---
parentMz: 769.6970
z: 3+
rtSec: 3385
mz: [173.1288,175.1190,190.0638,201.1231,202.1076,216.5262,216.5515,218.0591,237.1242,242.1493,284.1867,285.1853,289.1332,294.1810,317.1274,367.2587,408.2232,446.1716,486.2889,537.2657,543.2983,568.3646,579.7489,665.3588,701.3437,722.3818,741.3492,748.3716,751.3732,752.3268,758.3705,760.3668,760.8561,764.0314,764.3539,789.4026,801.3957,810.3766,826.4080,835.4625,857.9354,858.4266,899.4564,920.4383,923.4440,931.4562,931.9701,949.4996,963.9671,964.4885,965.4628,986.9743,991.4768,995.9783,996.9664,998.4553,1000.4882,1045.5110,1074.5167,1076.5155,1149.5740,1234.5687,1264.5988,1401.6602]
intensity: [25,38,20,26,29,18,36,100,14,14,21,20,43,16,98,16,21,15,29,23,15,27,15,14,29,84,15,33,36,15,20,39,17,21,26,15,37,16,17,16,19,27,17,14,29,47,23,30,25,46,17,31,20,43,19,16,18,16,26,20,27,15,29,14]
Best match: C(cam)GVEM(ox)LSLHDAENIGKENFK [99%]
Modifications: carbamidomethylation on C1 and oxidation on M5
Chemical formula: C97H155N27O34S2
Monoisotopic mass: 2306.0671 Da
Precursor error: +0.9 ppm
Intensity explained: 51%
Bond coverage: 15 of 19
Protein match: Long-chain-fatty-acid--CoA ligase 5 (Acsl5, Q8JZR0)
Protein positions: 226-245
Organism: Mus musculus
Observed mass: 2306.069 Da
Order not shown by the fragments: C1-G2, S7-L8, A11-E12, F19-K20
Ions assigned: [(173.1288, "int LS-CO"), (190.0638, "a2"), (201.1231, "int LS"), (218.0591, "b2"), (289.1332, "a3"), (294.1810, "y2"), (317.1274, "b3"), (408.2232, "y3"), (446.1716, "b4"), (537.2657, "y4"), (579.7489, "b10(2+)"), (665.3588, "y5"), (701.3437, "y12(2+)"), (722.3818, "y6"), (801.3957, "y14(2+)"), (835.4625, "y7"), (857.9354, "y15(2+)"), (899.4564, "y16-CH4SO(2+)"), (931.4562, "y16(2+)"), (949.4996, "y8"), (986.9743, "y17-H2O(2+)"), (995.9783, "y17(2+)"), (998.4553, "b18-H2O(2+)"), (1045.5110, "y18(2+)"), (1149.5740, "y10"), (1264.5988, "y11"), (1401.6602, "y12")]

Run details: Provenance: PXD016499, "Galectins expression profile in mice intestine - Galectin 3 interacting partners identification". Sampled organism(s): Mus musculus. Sample details: strain: C57BL/6; material: jejunum enterocytes. Enzymatic digestion was performed using trypsin. Fragmentation method: HCD.